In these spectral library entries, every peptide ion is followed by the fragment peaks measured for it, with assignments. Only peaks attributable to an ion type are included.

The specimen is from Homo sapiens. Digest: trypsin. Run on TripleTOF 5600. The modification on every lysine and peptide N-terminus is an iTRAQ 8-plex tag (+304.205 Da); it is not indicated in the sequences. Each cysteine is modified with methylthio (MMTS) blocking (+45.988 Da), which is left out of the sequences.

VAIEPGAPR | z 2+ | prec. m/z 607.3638
175.120 70 y1+
255.146 117 y2-NH3+
272.171 35 y2+
376.288 93 a1+
404.281 234 b1+
475.319 149 b2+
480.253 52 y5-NH3+
497.284 496 y5+
588.402 76 b3+
739.408 87 y7+
810.446 326 y8+
942.554 35 b7+
1213.726 999 precursor+
ID confidence: 0.99

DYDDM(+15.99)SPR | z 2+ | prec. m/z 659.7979
272.176 528 y2+
420.240 999 b1+
506.246 668 y4+
698.323 441 b3+
813.372 371 b4+
899.348 331 y7+
ID confidence: 0.99

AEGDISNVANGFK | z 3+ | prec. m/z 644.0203
376.249 154 b1+
451.316 692 y1+
505.294 115 b2+
598.382 115 y2+
655.401 307 y3+
677.342 999 b4+
769.439 154 y4+
790.417 346 b5+
840.498 154 y5+
ID confidence: 0.99

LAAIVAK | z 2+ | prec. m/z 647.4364
305.214 326 cleaved tag
418.296 818 b1+
451.318 999 y1+
489.334 350 b2+
522.349 146 y2+
560.373 418 b3+
621.432 183 y3+
673.453 320 b4+
772.530 145 b5+
805.545 157 y5+
876.580 337 y6+
ID confidence: 0.99

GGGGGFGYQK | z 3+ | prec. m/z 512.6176
136.077 999 Y immonium
305.215 231 cleaved tag
419.255 77 b2+
451.319 637 y1+
579.374 219 y2+
590.320 699 b5+
737.382 103 b6+
742.432 82 y3+
794.412 569 b7+
ID confidence: 0.99

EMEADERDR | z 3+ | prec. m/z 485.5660
102.056 375 E immonium
112.089 412 R-NH3 immonium
158.090 450 y1-NH3+
175.120 825 y1+
223.629 150 y3++
290.144 187 y2+
434.263 999 b1+
565.304 187 b2+
575.294 637 y4+
673.289 130 y5-NH3+
744.328 125 y6-NH3+
ID confidence: 0.99